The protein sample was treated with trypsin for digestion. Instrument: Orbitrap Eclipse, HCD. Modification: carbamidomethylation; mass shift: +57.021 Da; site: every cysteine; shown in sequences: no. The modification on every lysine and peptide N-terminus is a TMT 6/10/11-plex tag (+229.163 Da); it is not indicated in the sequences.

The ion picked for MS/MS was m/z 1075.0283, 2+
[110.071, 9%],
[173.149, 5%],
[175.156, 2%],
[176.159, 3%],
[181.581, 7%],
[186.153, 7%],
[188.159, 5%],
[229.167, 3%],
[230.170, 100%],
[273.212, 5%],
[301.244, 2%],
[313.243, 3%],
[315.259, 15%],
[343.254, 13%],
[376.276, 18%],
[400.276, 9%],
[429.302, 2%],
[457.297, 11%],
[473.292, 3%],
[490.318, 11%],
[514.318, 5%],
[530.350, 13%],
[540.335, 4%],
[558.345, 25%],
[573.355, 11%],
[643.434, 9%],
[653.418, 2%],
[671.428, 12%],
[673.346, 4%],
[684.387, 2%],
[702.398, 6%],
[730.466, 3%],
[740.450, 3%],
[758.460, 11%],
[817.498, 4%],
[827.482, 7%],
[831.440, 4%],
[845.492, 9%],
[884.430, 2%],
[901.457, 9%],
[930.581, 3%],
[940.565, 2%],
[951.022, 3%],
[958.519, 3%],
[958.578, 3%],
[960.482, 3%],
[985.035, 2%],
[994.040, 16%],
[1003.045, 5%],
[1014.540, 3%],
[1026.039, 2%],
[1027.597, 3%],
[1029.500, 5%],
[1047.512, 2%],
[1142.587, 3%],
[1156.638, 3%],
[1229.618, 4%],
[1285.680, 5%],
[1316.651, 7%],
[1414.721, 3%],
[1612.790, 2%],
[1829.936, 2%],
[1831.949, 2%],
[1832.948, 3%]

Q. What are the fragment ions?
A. 376.276 (y1 +K) | 490.318 (y2 +N) | 343.254 (b1 +L) | 400.276 (b2 +G) | 457.297 (b3 +G) | 558.345 (b4 +T) | 671.428 (b5 +I) | 758.460 (b6 +S) | 845.492 (b7 +S) | 958.578 (b8 +I) | 473.292 (y2-17) | 573.355 (y3-64) | 702.398 (y4-64) | 831.440 (y5-64) | 960.482 (y6-64) | 540.335 (b4-18) | 653.418 (b5-18) | 740.450 (b6-18) | 827.482 (b7-18) | 940.565 (b8-18) | 1027.597 (b9-98) | 1156.638 (b10-98) | 1285.680 (b11-98) | 1414.721 (b12-98) | 315.259 (a1) | 429.302 (a3) | 530.350 (a4) | 643.434 (a5) | 730.466 (a6) | 817.498 (a7) | 930.581 (a8) | 1026.039 (p-98(2+)) | 230.170 (cleaved tag)

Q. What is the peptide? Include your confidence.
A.
  LGGTISSIS(+79.97)EEEM(+15.99)NK: 98%